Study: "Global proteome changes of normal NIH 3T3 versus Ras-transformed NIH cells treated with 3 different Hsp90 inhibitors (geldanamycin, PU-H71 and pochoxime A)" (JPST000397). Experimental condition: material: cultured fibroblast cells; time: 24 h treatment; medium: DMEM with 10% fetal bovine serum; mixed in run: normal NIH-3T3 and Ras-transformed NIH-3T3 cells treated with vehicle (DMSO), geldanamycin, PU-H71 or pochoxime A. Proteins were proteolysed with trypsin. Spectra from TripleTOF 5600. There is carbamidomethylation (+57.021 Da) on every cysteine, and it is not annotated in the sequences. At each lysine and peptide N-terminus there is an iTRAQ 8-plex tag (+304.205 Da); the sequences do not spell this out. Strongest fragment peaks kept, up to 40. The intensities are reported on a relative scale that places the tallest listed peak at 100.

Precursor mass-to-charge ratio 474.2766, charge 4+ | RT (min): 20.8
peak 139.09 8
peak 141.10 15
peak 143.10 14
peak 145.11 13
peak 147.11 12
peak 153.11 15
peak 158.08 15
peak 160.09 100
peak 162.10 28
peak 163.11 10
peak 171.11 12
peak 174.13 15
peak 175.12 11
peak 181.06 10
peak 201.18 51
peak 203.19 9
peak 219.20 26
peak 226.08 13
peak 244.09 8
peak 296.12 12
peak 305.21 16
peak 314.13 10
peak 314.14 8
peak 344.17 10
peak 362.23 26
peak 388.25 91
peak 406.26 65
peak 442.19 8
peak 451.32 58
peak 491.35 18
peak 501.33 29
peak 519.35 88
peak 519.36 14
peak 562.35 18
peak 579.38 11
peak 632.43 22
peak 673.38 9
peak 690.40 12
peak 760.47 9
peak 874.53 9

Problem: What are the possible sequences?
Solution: TIIQNPTDQQK
Match confidence: very strong, 99%

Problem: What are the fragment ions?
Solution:
519.35,b2
406.26,b1
451.32,y1
501.33,b2-H2O
632.43,b3
491.35,a2
562.35,y2-NH3
305.21,whole tag
690.40,y3-NH3
296.12,int PTD-H2O
579.38,y2
314.13,int PTD
760.47,b4
874.53,b5
442.19,int PTDQ